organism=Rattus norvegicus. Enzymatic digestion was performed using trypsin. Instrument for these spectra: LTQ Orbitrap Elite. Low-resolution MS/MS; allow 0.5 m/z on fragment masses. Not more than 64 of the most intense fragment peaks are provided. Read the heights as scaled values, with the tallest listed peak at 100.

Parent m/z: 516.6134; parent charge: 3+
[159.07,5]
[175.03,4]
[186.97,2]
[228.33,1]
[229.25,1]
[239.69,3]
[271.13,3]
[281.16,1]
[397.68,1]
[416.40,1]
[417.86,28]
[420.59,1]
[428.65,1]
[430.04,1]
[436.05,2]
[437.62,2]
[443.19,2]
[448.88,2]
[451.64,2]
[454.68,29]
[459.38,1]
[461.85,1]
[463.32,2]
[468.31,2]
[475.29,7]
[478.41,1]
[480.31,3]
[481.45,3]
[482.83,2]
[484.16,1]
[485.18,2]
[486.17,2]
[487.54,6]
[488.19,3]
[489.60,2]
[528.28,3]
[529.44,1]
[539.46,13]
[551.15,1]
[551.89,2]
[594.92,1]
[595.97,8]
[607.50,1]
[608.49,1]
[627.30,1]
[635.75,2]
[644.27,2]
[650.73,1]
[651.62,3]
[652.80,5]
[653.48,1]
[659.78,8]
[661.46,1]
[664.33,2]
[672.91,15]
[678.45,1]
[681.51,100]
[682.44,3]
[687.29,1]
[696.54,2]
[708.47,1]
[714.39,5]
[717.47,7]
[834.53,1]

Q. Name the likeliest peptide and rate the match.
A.
1. SVGNIKDVQEFRR [0.99]

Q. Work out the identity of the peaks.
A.
175.03 → y1 +R
239.69 → y3++ +FR
417.86 → y6++ +VQE
475.29 → y7++ +D
539.46 → y8++ +K
595.97 → y9++ +I
652.80 → y10++ +N
681.51 → y11++ +G
454.68 → y11+++
714.39 → b7
717.47 → y5-H2O
159.07 → a2

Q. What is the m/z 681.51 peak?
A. m/z: 681.51 | Ion: y11++ | Description: the last 11 residues (GNIKDVQEFRR), charge 2+